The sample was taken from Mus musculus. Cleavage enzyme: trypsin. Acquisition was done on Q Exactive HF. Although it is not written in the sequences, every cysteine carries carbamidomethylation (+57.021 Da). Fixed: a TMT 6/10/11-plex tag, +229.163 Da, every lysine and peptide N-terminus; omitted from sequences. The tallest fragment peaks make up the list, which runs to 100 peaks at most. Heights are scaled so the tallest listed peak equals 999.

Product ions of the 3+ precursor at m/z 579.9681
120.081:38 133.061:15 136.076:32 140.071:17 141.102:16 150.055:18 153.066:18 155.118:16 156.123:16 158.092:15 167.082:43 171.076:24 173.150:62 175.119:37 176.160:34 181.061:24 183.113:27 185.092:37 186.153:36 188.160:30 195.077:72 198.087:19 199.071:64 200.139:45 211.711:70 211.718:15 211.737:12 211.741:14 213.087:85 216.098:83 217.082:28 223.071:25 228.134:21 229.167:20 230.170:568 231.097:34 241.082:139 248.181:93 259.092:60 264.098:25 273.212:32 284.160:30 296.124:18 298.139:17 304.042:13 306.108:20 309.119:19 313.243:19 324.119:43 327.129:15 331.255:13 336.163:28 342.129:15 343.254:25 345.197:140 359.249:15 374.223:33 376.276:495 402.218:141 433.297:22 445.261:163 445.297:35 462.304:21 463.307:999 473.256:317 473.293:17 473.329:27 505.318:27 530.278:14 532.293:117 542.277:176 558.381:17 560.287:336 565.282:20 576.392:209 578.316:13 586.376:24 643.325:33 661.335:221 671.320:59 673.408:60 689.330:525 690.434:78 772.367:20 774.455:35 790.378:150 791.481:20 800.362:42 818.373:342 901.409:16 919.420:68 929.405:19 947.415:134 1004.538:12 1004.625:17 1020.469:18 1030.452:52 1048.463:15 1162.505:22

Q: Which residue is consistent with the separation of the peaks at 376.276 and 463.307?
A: The gap is 87.031, which matches serine (S), residue mass 87.032.

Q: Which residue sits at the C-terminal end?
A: Lysine, i.e. K.

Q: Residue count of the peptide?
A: Residues: 12.

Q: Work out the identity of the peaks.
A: 376.276 [y1 +K], 463.307 [y2 +S], 576.392 [y3 +L], 690.434 [y4 +N], 791.481 [y5 +T], 345.197 [b1 +D], 402.218 [b2 +G], 473.256 [b3 +A], 560.287 [b4 +S], 689.330 [b5 +E], 818.373 [b6 +E], 947.415 [b7 +E], 1048.463 [b8 +T], 1162.505 [b9 +N], 359.249 [y1-NH3], 445.297 [y2-H2O], 558.381 [y3-H2O], 673.408 [y4-NH3], 774.455 [y5-NH3], 542.277 [b4-H2O], 671.320 [b5-H2O], 800.362 [b6-H2O], 929.405 [b7-H2O], 1030.452 [b8-H2O], 374.223 [a2], 445.261 [a3], 532.293 [a4], 661.335 [a5], 790.378 [a6], 919.420 [a7], 1020.469 [a8], 198.087 [int TN-H2O], 199.071 [int SE-H2O], 200.139 [int NL-CO], 213.087 [int ET-H2O], 216.098 [int TN], 217.082 [int SE], 228.134 [int NL], 231.097 [int ET], 241.082 [int EE-H2O], 259.092 [int EE], 230.170 [tag ion]

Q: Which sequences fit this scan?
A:
1) DGASEEETNLSK (confidence 0.99)

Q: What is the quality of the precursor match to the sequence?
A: Compared with the calculated m/z (579.9684), the error amounts to -0.5 ppm.